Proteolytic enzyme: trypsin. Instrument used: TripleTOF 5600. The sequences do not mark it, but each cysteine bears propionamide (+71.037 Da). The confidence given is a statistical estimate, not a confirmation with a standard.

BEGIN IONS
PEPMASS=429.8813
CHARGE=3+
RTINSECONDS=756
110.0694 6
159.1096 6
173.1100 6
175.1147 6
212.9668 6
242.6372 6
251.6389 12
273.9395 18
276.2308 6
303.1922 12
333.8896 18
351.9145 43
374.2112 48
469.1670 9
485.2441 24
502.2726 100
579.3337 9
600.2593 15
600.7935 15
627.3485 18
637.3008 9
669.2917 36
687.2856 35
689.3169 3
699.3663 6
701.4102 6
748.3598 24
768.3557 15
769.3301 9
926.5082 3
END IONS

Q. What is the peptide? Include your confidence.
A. SLHMMSVQAQR, high

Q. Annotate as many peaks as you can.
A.
mz,ion
110.0694,immonium H
175.1147,y1
251.6389,y4^2
374.2112,y3
485.2441,y4-NH3
502.2726,y4
600.2593,b5
600.7935,y10^2
669.2917,b6-H2O
687.2856,b6
768.3557,b7-H2O

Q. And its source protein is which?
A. Nebulin (NEB, A0A8C4F3W3), residues 6216 to 6226.